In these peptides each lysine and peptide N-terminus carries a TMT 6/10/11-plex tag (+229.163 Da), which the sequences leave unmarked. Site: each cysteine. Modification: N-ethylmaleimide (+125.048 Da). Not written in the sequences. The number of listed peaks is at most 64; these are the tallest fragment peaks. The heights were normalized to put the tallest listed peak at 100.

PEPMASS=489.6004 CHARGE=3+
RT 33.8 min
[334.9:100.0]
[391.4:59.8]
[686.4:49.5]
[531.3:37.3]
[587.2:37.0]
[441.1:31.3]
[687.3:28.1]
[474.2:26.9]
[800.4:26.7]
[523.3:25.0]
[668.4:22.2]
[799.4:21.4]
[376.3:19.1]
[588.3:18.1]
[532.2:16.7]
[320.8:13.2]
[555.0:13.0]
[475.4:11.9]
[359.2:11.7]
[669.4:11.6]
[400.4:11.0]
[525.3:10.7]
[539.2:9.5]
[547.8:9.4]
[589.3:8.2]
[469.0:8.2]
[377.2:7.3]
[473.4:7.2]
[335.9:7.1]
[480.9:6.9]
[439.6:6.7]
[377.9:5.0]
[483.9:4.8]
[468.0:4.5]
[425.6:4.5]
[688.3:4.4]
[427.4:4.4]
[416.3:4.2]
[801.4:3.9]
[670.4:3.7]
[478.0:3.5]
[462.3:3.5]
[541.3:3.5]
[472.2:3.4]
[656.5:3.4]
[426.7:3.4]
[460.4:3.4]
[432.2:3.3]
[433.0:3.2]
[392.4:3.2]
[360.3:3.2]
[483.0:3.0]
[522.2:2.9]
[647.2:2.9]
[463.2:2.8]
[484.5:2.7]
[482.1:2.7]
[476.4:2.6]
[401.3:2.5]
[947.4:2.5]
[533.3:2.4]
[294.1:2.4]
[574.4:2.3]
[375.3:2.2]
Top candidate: VAMHLVCPSR
Chance of being right: 0.99
Modified residues: only the fixed ones
Calculated monoisotopic mass: 1465.7737 Da
Precursor error: +3.9 ppm
Cleavages seen: 5 of 9
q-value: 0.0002
Organism: Mus musculus
Measured neutral mass: 1465.779 Da
Residues whose order the peaks leave open: V1-M3, P8-R10
Ions assigned: 334.9: b4^2+, 359.2: y3, 360.3: y3 M+1, 391.4: b5^2+, 400.4: y6^2+ or b2, 441.1: b6^2+, 469.0: y7^2+, 525.3: y8-18^2+, 531.3: b3, 532.2: b3 M+1, 555.0: b7^2+, 587.2: y4, 588.3: y4 M+1, 668.4: b4, 669.4: b4 M+1, 686.4: y5, 687.3: y5 M+1, 799.4: y6

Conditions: The sample comes from Mus musculus. The digesting enzyme was trypsin. The mass spectrometer used was LTQ Orbitrap Velos, with CID as the fragmentation method. MS2 resolution: low (0.5 m/z tolerance).